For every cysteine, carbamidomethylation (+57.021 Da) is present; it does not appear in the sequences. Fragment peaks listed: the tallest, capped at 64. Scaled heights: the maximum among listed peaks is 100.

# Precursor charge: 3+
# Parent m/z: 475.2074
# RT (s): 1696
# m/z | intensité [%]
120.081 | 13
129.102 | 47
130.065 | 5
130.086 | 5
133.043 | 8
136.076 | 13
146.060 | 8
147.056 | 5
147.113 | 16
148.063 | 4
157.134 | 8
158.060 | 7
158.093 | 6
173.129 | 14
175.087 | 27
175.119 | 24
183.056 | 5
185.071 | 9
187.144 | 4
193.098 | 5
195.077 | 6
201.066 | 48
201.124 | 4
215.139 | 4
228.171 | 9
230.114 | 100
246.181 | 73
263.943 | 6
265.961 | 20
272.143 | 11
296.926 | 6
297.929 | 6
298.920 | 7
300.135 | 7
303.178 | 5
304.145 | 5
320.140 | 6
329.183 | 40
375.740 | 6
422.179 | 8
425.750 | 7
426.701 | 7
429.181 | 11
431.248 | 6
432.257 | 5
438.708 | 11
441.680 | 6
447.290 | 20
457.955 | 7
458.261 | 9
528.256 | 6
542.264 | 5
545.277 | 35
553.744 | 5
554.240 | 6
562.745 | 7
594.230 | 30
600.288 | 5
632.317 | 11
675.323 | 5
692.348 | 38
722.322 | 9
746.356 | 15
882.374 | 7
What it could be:
* [Delta:H(2)C(2)]-LCELCKGDCSR | 0.90
Mods: an acetaldehyde adduct on the N-terminus
Precursor mass error: -3.5 ppm
Bonds covered: 7 of 10
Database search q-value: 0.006
Measured neutral mass: 1422.600 Da
Residues the ladder does not order: L1-C2, G7-D8, C9-S10
Marked peaks: y1 = 175.119; y3 = 422.179; y5 = 594.230; y6 = 722.322; y7^2 = 441.680; y9^2 = 562.745; b2 = 300.135; b3 = 429.181; b4 = 542.264; y1-17 = 158.093; y9-18^2 = 553.744; a2 = 272.143; C(cam) immonium = 133.043; y9-18^2 M+1 = 554.240

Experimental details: The biological source of the sample is Dicentrarchus labrax. Recorded for this sample: material: blood serum. Cleaved with trypsin. Note that the instrument was Orbitrap Exploris 480.